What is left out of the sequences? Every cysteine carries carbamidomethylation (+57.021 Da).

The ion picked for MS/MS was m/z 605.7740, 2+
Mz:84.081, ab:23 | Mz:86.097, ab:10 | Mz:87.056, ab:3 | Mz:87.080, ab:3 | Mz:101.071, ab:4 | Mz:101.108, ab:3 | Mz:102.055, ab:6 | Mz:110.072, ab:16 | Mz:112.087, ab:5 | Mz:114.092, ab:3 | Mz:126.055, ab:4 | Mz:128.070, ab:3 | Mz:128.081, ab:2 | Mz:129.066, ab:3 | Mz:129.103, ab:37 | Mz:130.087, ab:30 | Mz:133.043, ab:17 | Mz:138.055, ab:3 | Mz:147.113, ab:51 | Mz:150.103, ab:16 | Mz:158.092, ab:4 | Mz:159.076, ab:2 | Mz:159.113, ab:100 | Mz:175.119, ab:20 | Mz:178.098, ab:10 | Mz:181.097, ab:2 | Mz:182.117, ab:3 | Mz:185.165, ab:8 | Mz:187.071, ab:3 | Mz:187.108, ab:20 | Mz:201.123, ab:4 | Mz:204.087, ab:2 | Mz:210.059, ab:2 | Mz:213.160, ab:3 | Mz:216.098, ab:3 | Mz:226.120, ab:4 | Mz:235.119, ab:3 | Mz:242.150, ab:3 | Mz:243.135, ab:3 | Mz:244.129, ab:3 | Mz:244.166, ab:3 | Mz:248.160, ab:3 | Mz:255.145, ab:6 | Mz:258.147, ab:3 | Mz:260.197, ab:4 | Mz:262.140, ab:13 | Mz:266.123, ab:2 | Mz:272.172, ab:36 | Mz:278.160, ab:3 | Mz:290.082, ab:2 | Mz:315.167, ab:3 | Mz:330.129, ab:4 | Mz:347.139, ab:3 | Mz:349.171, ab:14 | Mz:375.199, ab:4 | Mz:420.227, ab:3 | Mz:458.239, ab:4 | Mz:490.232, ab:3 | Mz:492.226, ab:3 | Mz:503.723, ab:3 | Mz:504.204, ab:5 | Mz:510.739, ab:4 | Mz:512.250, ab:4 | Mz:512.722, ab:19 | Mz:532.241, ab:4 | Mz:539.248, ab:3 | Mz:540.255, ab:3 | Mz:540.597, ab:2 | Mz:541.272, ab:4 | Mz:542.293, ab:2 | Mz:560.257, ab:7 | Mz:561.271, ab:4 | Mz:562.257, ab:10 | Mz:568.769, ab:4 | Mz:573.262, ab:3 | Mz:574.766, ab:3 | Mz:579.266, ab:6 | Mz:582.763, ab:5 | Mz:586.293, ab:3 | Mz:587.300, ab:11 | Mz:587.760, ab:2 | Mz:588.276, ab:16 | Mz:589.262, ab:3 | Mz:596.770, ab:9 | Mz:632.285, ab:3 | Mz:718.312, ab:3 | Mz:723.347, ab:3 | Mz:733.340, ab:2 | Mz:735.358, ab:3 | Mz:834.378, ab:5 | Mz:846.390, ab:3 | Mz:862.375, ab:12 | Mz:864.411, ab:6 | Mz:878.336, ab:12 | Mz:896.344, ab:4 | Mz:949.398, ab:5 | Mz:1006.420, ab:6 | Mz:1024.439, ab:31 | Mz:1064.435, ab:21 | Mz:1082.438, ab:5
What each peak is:
- a2, 159.113
- y1, 147.113
- y1-H2O, 129.103
- y8, 1024.439
- y1-NH3, 130.087
- immonium K-NH3, 84.081
- b9, 1064.435
- b2, 187.108
- y8²⁺, 512.722
- immonium C(cam), 133.043
- y3, 349.171
- y2, 262.140
- b7, 862.375
- y9²⁺, 562.257
- precursor-H2O²⁺, 596.770
- y5, 579.266
- y8-H2O, 1006.420
- immonium E, 102.055
- y7, 864.411
- immonium R-NH3, 112.087
- b8, 949.398
- y8-NH3²⁺, 504.204
- a7, 834.378
- y8-H2O²⁺, 503.723
- y2-H2O, 244.129
- b5, 632.285
- y6, 735.358
- b3, 347.139
- y7-H2O, 846.390
- immonium K, 101.108
- CE internal, 290.082
- b6, 733.340
Peptide call: SVCERTESDK
Chance of being right: 99%
Other contenders: nothing close
Mods: only the fixed ones
Chemical formula: C46H79N15O21S
Precursor mass error: +3.2 ppm
Backbone bonds with an ion: 9 of 9
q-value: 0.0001
Source protein: Non-muscle myosin heavy chain II (nmy-2, Q22869)
Position in protein: 1785-1794
Species: Caenorhabditis elegans

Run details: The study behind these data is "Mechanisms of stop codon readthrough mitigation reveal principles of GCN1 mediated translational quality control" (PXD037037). The study covers Caenorhabditis elegans and Homo sapiens. Protein cleavage by trypsin. Setup: Q Exactive HF, HCD.